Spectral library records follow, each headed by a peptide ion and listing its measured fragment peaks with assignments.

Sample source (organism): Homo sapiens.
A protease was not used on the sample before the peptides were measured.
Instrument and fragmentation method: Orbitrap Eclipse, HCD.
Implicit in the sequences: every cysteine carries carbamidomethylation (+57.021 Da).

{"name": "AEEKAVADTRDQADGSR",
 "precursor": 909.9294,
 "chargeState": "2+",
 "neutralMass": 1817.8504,
 "peak_list": [[129.101, 35], [144.255, 4], [155.079, 7], [155.118, 5], [158.091, 8, "y1-NH3"], [173.091, 12, "a2"], [175.118, 20, "y1"], [181.540, 20], [181.578, 14], [201.085, 19, "b2"], [216.095, 6], [240.133, 31], [285.120, 10], [301.164, 7, "y3-H2O"], [302.605, 7], [319.172, 100, "y3"], [371.144, 11], [427.193, 7], [434.192, 8, "y4"], [436.179, 8], [454.193, 17], [482.180, 6], [503.240, 32, "y9++"], [511.258, 10, "b5-H2O"], [529.262, 19, "b5"], [530.258, 7], [542.242, 7], [553.221, 66], [554.211, 13], [571.230, 38], [572.242, 7], [616.280, 9, "y6-NH3"], [628.319, 7, "b6"], [633.296, 33, "y6"], [687.313, 22], [745.374, 13, "y14++"], [809.897, 15, "y15++"], [810.386, 10], [814.398, 8, "b8"], [887.927, 8], [888.917, 9], [900.930, 21, "precursor-H2O++"], [901.420, 35, "precursor-NH3++"], [988.457, 15, "y9-NH3"], [989.445, 7], [1005.457, 18, "y9"], [1132.504, 8], [1174.475, 11], [1186.568, 23, "b11"], [1187.556, 9], [1344.579, 11], [1500.685, 44, "b14"]]}
Confidence: 0.99

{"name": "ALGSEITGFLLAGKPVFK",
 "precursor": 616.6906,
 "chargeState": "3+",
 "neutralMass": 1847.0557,
 "peak_list": [[120.080, 8, "immonium F"], [129.101, 11, "y1-H2O"], [131.069, 7], [147.076, 5], [147.101, 15], [149.080, 6], [157.132, 84, "a2"], [173.129, 6], [181.560, 9], [185.127, 32, "b2"], [186.124, 8, "internal-GK"], [197.127, 6, "y3++"], [203.127, 5], [215.139, 6, "internal-IT"], [229.152, 5], [242.150, 8, "b3"], [256.094, 12, "internal-GSE-H2O"], [274.103, 11, "internal-GSE"], [294.180, 11, "y2"], [306.149, 8], [419.234, 7], [490.303, 33, "y4"], [551.102, 7], [551.296, 14], [554.505, 11], [554.704, 19], [554.907, 13], [575.332, 5], [588.855, 6, "y11++"], [600.331, 7], [605.336, 7], [607.335, 5], [608.320, 6], [610.689, 5, "precursor-H2O+++"], [636.342, 7], [639.386, 18, "y12++"], [661.105, 5], [661.358, 7], [675.416, 19, "y6"], [676.406, 8], [692.887, 6], [693.121, 7], [695.929, 17, "y13++"], [696.421, 8], [730.389, 6], [746.458, 29, "y7"], [760.438, 7, "y14++"], [760.960, 7], [790.435, 11], [791.436, 12], [803.967, 9, "y15++"], [804.956, 8], [805.413, 6], [823.462, 5, "y16-H2O++"], [823.960, 7, "y16-NH3++"], [832.476, 100, "y16++"], [859.535, 22, "y8"], [972.607, 15, "y9"], [990.523, 5], [991.532, 10], [1009.545, 5], [1085.599, 6], [1176.702, 14, "y11"], [1277.765, 17, "y12"]]}
Confidence: 0.99